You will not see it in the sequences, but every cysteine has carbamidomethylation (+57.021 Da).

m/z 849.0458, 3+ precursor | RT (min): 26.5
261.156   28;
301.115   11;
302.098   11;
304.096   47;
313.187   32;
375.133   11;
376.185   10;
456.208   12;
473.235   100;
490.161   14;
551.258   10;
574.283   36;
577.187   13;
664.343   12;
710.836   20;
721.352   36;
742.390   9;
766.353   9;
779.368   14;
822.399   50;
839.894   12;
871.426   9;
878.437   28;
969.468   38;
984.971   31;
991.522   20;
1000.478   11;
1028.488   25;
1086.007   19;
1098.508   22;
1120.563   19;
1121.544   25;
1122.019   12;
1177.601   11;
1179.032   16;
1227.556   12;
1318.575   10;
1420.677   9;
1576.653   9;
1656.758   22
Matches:
1. GMDADSPSKPFGGAEEFTFTPDNK - 99%
Modified residues: none
Elemental formula: C111H161N27O40S
Bonds covered: 15 of 23
From protein: Peptidase, S9C (Acylaminoacyl-peptidase) subfamily (MXAN_6601, Q1CY03)
Residues: 261-284
Neutral mass: 2544.116 Da
Residues the ladder does not order: G1-M2, P7-K9, P10-A14, N23-K24
Peak assignments: y2 at 261.156, internal-DAD at 302.098, b3 at 304.096, internal-PSK at 313.187, b4 at 375.133, y3 at 376.185, y4-NH3 at 456.208, y4 at 473.235, b5 at 490.161, y5 at 574.283, b6 at 577.187, y6 at 721.352, y7 at 822.399, y8 at 969.468, y18++ at 984.971, y19++ at 1028.488, y20++ at 1086.007, y9 at 1098.508, y22++ at 1179.032, y10 at 1227.556, b14 at 1318.575, b16 at 1576.653, y15 at 1656.758

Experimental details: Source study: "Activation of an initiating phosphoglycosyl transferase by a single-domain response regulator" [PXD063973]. Source species: Myxococcus xanthus DK 1622. Experimental condition: strain: DK1622 background; material: cells. Cleaved with trypsin. Instrument used: Orbitrap Exploris 480. Fragmentation used: HCD.